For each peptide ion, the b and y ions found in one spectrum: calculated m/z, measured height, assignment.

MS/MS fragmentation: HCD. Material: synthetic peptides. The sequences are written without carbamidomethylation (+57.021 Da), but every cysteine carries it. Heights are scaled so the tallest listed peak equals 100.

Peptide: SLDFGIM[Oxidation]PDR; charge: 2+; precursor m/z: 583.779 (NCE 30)
mz: 175.119, int: 23 <y1>
mz: 201.123, int: 74 <b2>
mz: 316.150, int: 82 <b3>
mz: 324.163, int: 5 <y5²⁺>
mz: 352.673, int: 3 <y6²⁺>
mz: 387.199, int: 62 <y3>
mz: 426.208, int: 11 <y7²⁺>
mz: 520.240, int: 5 <b5>
mz: 534.234, int: 54 <y4>
mz: 647.318, int: 21 <y5>
mz: 704.340, int: 100 <y6>
mz: 851.408, int: 56 <y7>
mz: 966.435, int: 100 <y8>

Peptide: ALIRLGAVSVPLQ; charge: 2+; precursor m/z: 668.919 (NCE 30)
mz: 147.076, int: 40 <y1>
mz: 185.128, int: 1 <b2>
mz: 260.160, int: 13 <y2>
mz: 357.213, int: 100 <y3>
mz: 441.282, int: 2 <b9²⁺>
mz: 454.314, int: 1 <b4>
mz: 456.282, int: 3 <y4>
mz: 490.816, int: 1 <b10²⁺>
mz: 539.343, int: 2 <b11²⁺>
mz: 695.456, int: 4 <b7>
mz: 794.525, int: 9 <b8>
mz: 881.557, int: 13 <b9>
mz: 980.625, int: 98 <b10>
mz: 1190.762, int: 12 <b12>

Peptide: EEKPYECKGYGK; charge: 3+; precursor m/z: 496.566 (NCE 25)
mz: 147.113, int: 6 <y1>
mz: 204.134, int: 5 <y2>
mz: 259.092, int: 5 <b2>
mz: 276.661, int: 4 <y5²⁺>
mz: 356.676, int: 55 <y6²⁺>
mz: 367.198, int: 2 <y3>
mz: 421.197, int: 3 <y7²⁺>
mz: 424.219, int: 25 <y4>
mz: 502.729, int: 5 <y8²⁺>
mz: 551.255, int: 100 <y9²⁺>
mz: 552.314, int: 9 <y5>
mz: 615.303, int: 31 <y10²⁺>
mz: 671.293, int: 16 <b11²⁺>
mz: 679.824, int: 5 <y11²⁺>
mz: 712.345, int: 10 <y6>
mz: 776.346, int: 6 <b6>
mz: 841.387, int: 4 <y7>
mz: 936.377, int: 1 <b7>
mz: 1004.451, int: 1 <y8>
mz: 1101.503, int: 1 <y9>

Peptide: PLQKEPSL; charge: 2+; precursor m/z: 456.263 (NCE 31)
mz: 132.102, int: 60 <y1>
mz: 211.144, int: 77 <b2>
mz: 219.134, int: 44 <y2>
mz: 316.187, int: 100 <y3>
mz: 339.203, int: 32 <b3>
mz: 347.200, int: 36 <b6²⁺>
mz: 445.229, int: 19 <y4>
mz: 573.324, int: 52 <y5>
mz: 596.340, int: 31 <b5>
mz: 701.383, int: 52 <y6>
mz: 814.467, int: 62 <y7>

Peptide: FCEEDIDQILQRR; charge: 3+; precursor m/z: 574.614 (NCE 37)
mz: 175.119, int: 27 <y1>
mz: 286.685, int: 2 <y4²⁺>
mz: 308.106, int: 13 <b2>
mz: 407.256, int: 94 <y6²⁺>
mz: 464.770, int: 12 <y7²⁺>
mz: 521.312, int: 62 <y8²⁺>
mz: 572.363, int: 2 <y4>
mz: 578.825, int: 26 <y9²⁺>
mz: 643.347, int: 47 <y10²⁺>
mz: 685.447, int: 2 <y5>
mz: 707.868, int: 100 <y11²⁺>
mz: 787.883, int: 58 <y12²⁺>
mz: 813.505, int: 6 <y6>

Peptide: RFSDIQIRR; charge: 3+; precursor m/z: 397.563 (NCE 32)
mz: 175.119, int: 37 <y1>
mz: 222.656, int: 2 <y3²⁺>
mz: 286.685, int: 3 <y4²⁺>
mz: 304.177, int: 5 <b2>
mz: 331.220, int: 2 <y2>
mz: 343.227, int: 65 <y5²⁺>
mz: 391.209, int: 9 <b3>
mz: 400.741, int: 2 <y6²⁺>
mz: 430.735, int: 1 <b7²⁺>
mz: 444.257, int: 8 <y7²⁺>
mz: 506.236, int: 100 <b4>
mz: 508.785, int: 5 <b8²⁺>
mz: 517.791, int: 33 <y8²⁺>
mz: 572.363, int: 5 <y4>
mz: 619.320, int: 11 <b5>
mz: 747.378, int: 5 <b6>
mz: 860.462, int: 3 <b7>

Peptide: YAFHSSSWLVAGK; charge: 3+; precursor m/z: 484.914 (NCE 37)
mz: 147.113, int: 31 <y1>
mz: 204.134, int: 82 <y2>
mz: 235.108, int: 9 <b2>
mz: 260.121, int: 1 <b4²⁺>
mz: 275.171, int: 100 <y3>
mz: 374.240, int: 58 <y4>
mz: 487.324, int: 28 <y5>
mz: 519.235, int: 12 <b4>
mz: 536.283, int: 6 <y10²⁺>
mz: 606.267, int: 8 <b5>
mz: 673.403, int: 5 <y6>
mz: 693.299, int: 5 <b6>
mz: 760.435, int: 2 <y7>
mz: 780.331, int: 8 <b7>
mz: 847.467, int: 2 <y8>
mz: 934.499, int: 8 <y9>
mz: 966.410, int: 3 <b8>
mz: 1071.558, int: 1 <y10>
mz: 1079.495, int: 1 <b9>

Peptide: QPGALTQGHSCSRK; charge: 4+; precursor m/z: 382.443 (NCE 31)
mz: 147.113, int: 11 <y1>
mz: 226.119, int: 10 <b2>
mz: 258.794, int: 2 <y6³⁺>
mz: 303.214, int: 2 <y2>
mz: 319.158, int: 10 <y5²⁺>
mz: 354.177, int: 10 <b4>
mz: 387.687, int: 39 <y6²⁺>
mz: 390.246, int: 12 <y3>
mz: 391.865, int: 2 <y10³⁺>
mz: 416.198, int: 65 <y7²⁺>
mz: 460.886, int: 2 <b13³⁺>
mz: 467.261, int: 4 <b5>
mz: 480.227, int: 33 <y8²⁺>
mz: 530.751, int: 100 <y9²⁺>
mz: 550.277, int: 29 <y4>
mz: 587.293, int: 21 <y10²⁺>
mz: 637.309, int: 89 <y5>
mz: 651.323, int: 4 <y12²⁺>
mz: 774.368, int: 16 <y6>
mz: 831.389, int: 42 <y7>
mz: 959.448, int: 4 <y8>